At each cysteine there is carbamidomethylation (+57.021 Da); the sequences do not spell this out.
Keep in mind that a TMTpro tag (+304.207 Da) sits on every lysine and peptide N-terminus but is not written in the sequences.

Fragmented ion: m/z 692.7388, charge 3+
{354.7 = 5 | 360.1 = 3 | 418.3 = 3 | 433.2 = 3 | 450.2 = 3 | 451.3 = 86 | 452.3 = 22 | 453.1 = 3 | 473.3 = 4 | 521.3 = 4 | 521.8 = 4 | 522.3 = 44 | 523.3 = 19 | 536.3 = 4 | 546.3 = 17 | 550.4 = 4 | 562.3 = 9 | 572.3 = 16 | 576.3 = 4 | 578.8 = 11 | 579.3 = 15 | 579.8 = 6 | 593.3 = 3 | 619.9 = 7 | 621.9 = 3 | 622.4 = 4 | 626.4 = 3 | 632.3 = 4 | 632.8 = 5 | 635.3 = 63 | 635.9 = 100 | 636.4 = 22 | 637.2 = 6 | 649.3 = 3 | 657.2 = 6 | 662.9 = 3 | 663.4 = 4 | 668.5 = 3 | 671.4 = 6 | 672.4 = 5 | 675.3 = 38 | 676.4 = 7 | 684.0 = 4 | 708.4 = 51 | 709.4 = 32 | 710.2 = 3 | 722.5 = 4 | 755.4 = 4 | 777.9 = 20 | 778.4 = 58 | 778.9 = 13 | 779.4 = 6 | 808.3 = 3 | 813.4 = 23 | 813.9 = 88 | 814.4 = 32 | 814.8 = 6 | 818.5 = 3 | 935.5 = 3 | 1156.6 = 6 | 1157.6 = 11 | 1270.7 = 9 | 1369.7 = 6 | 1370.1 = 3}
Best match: LTLFDFDLVWAK
Confidence: 99%
PTMs: only the fixed ones
Molecular formula: C89[13C]14H156N16[15N]4O24
Precursor error: -0.3 ppm
Explained intensity: 52%
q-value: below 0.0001
Protein: 2',3'-cyclic-nucleotide 2'-phosphodiesterase (KY5_1974, A0A291Q5V7)
Residues: 321-332
Observed mass: 2075.195 Da
Annotated peaks: y3^2 (354.7), b1 (418.3), y1 (451.3), y1+i (452.3), b6^2 (521.3), y2 (522.3), y2+i (523.3), b7^2 (579.3), b3 (632.3), b8^2 (635.9), y8^2 (649.3), y3 (708.4), b10^2 (778.4), b11^2 (813.9), b7 (1156.6)

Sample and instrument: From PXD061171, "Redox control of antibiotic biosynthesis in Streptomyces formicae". The sample was sourced from Streptomyces formicae. Proteins were subjected to digestion with trypsin. For these measurements the instrument was Orbitrap Eclipse and fragmentation was done by CID. Fragment masses are of low resolution, good to about 0.5 m/z.